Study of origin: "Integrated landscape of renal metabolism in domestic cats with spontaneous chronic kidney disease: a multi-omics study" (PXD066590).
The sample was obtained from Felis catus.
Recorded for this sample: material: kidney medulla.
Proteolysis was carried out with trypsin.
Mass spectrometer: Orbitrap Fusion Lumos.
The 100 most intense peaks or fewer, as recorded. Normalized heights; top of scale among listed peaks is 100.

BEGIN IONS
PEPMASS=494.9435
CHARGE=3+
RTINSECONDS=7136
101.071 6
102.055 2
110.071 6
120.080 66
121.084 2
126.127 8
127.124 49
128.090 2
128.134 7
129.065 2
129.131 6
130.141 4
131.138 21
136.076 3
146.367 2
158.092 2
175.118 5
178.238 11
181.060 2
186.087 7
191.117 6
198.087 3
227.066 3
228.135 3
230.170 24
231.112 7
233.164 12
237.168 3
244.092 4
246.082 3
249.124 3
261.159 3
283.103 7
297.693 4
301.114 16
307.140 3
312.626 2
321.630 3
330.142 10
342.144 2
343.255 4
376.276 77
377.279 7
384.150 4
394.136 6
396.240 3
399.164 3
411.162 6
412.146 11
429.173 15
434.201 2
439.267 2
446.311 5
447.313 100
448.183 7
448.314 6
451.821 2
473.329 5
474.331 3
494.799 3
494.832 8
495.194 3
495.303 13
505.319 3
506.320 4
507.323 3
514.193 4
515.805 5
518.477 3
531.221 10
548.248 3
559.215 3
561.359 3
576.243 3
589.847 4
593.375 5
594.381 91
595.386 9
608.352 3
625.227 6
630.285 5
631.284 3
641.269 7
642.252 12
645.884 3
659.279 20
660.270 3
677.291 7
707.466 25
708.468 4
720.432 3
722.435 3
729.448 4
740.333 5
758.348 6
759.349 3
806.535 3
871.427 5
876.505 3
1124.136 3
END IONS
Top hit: QDGQFTVLFAK[TMT6plex]
Assignment confidence: 0.99
Molecular formula: C66[13C]4H108N15[15N]O19
Calculated mass: 1481.8081 Da
Precursor mass error: +0.4 ppm
Bonds covered: 9 of 10
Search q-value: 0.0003
Source protein: Alpha-2-HS-glycoprotein (AHSG, A0ABI7YYG7)
Protein positions: 121-131
Species: Felis catus
Observed mass: 1481.809 Da
Stretches of unproven order: Q1-D2
Annotation:
101.071 → a1
120.080 → imm(F)
121.084 → imm(F) 13C
126.127 → reporter ion
127.124 → reporter ion
128.134 → reporter ion
129.131 → reporter ion
130.141 → reporter ion
131.138 → reporter ion
158.092 → internal-GQ-CO
186.087 → internal-GQ
227.066 → b2-NH3
230.170 → tag ion
231.112 → internal-FT-H2O
233.164 → internal-LF-CO
244.092 → b2
249.124 → internal-FT
261.159 → internal-LF
283.103 → b3-H2O
297.693 → y3 2+
301.114 → b3
376.276 → y1
377.279 → y1 13C
411.162 → b4-H2O
412.146 → b4-NH3
429.173 → b4
434.201 → internal-GQFT
447.313 → y2
448.183 → internal-DGQF
448.314 → y2 13C
548.248 → a5
559.215 → b5-NH3
576.243 → b5
594.381 → y3
595.386 → y3 13C
659.279 → b6-H2O
677.291 → b6
707.466 → y4
708.468 → y4 13C
758.348 → b7-H2O
759.349 → b7-H2O 13C
806.535 → y5
871.427 → b8-H2O